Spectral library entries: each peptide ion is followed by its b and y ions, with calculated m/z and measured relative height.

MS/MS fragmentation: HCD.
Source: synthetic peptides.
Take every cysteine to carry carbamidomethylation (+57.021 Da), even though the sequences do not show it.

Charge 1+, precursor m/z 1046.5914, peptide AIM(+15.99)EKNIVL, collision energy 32
185.128;14 b2, 332.164;84 b3
461.206;45 b4, 586.392;15 y5
589.301;33 b5, 703.344;100 b6
715.435;7 y6, 816.428;100 b7
862.470;10 y7, 915.497;53 b8

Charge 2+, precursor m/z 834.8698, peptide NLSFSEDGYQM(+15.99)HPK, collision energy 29
147.113;7 y1, 228.134;100 b2
244.166;51 y2, 315.166;31 b3
381.224;20 y3, 528.260;8 y4
560.740;6 y9^2, 604.256;25 y10^2
656.318;12 y5, 677.790;9 y11^2
721.306;42 y12^2, 777.848;6 y13^2
819.382;11 y6, 876.403;44 y7
991.430;36 y8, 1120.473;17 y9
1207.505;66 y10, 1354.573;29 y11
1441.605;55 y12

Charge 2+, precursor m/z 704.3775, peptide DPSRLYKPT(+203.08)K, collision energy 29
147.113;13 y1, 479.261;5 b8^2
646.864;100 y9^2, 732.367;12 b6
860.462;53 b7

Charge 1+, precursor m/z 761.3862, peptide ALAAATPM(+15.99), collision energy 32
166.053;9 y1, 185.128;5 b2
256.166;12 b3, 263.106;100 y2
327.203;9 b4, 364.154;16 y3
398.240;7 b5, 499.287;6 b6

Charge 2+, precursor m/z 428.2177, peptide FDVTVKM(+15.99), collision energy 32
166.053;24 y1, 263.103;60 b2
294.148;100 y2, 362.171;3 b3
393.217;29 y3, 463.219;2 b4
494.264;43 y4, 593.333;29 y5
708.360;22 y6